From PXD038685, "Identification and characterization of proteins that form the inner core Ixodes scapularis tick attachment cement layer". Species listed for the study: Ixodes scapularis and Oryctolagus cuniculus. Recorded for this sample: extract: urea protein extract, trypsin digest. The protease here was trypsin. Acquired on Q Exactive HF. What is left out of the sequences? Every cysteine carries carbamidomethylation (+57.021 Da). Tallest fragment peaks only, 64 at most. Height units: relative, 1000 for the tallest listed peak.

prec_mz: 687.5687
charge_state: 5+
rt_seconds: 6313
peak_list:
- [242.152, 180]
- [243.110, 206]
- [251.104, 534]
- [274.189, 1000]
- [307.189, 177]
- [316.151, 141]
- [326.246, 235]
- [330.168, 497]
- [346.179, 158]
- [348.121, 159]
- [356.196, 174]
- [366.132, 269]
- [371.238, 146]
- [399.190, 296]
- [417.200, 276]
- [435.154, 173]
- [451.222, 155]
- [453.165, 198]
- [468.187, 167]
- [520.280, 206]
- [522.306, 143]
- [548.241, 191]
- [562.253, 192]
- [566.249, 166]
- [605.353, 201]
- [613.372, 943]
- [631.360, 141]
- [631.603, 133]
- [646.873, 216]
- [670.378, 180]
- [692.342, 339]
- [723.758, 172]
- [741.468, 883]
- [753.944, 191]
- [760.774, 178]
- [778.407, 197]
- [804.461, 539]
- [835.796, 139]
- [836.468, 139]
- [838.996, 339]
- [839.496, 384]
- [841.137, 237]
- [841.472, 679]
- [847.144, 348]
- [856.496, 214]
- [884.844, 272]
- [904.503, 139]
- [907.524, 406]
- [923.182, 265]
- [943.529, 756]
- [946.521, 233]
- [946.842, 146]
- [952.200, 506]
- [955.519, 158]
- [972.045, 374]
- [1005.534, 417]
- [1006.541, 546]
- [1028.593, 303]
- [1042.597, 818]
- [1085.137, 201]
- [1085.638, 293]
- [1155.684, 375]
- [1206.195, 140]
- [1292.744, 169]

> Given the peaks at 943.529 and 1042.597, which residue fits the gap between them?
The gap comes to 99.068. The residue that fits is valine (V), residue mass 99.068.

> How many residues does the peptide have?
30 residues.

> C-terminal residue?
R, that is, arginine.

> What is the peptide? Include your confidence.
SELSYSDIQNQLLEHGITLHLVSDKPIEVR
Match probability: 0.99

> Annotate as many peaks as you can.
274.189 y2+ | 613.372 y5+ | 307.189 y5++ | 741.468 y6+ | 371.238 y6++ | 856.496 y7+ | 943.529 y8+ | 1042.597 y9+ | 1155.684 y10+ | 1292.744 y11+ | 646.873 y11++ | 753.944 y13++ | 838.996 y15++ | 907.524 y16++ | 605.353 y16+++ | 972.045 y17++ | 1028.593 y18++ | 1085.137 y19++ | 723.758 y19+++ | 1206.195 y21++ | 804.461 y21+++ | 847.144 y22+++ | 884.844 y23+++ | 923.182 y24+++ | 952.200 y25+++ | 1006.541 y26+++ | 330.168 b3+ | 417.200 b4+ | 399.190 b4-H2O+ | 562.253 b5-H2O+ | 242.152 int IQ | 243.110 int QN | 251.104 int SY | 316.151 int SDI | 348.121 int YSD-H2O | 356.196 int IQN | 366.132 int YSD | 451.222 int LSYS | 453.165 int SYSD | 839.496 y15++ M+1 | 1085.638 y19++ M+1

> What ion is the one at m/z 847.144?
m/z 847.144 corresponds to y22+++, i.e. the last 22 residues (QNQLLEHGITLHLVSDKPIEVR), charge 3+.